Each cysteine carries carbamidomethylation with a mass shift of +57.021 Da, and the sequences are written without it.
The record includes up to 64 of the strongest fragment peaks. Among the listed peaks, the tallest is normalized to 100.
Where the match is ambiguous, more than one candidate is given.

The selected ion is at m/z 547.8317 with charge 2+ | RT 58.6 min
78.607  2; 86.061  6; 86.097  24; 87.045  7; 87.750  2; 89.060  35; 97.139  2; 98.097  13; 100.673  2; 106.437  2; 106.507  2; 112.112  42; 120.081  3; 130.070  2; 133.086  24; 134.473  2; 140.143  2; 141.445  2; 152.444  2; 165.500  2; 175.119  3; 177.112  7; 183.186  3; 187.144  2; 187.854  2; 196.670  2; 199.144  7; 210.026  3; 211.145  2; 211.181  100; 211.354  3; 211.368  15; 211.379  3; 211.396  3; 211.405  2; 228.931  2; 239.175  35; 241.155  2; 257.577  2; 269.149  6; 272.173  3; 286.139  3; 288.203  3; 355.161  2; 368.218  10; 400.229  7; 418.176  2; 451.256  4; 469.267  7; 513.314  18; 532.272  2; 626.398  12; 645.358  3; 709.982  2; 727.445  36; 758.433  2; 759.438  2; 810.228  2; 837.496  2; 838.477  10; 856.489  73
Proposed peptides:
1. (+26)-VLETIIQRP, strong
PTMs: an acetaldehyde adduct on the N-terminus; Calculated monoisotopic mass: 1093.6495 Da; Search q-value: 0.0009; Source protein: Carboxysome assembly protein CcmM (ccmM, P72758); Residues: 679-687; Taxon: Synechocystis sp.; Observed mass: 1093.649 Da; Order not fixed by the main ion series: V1-L2, R8-P9
Assigned peaks:
86.097 immonium L/I
98.097 a1+
211.181 a2+
239.175 b2+
272.173 y2+
368.218 b3+
400.229 y3+
451.256 b4-H2O+
469.267 b4+
513.314 y4+
626.398 y5+
727.445 y6+
838.477 y7-H2O+
856.489 y7+

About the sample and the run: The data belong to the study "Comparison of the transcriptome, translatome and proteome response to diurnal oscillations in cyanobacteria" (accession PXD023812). This one is from Synechocystis sp. PCC 6803 substr. GT-I. Sample details: strain: PCC 6803 substrain GT-I; material: cells; medium: BG-11; setting: turbidostat photobioreactor, artificial day-night light regime, 7% CO2. Enzyme: trypsin. MS2 spectra: HCD, acquired on Q Exactive HF.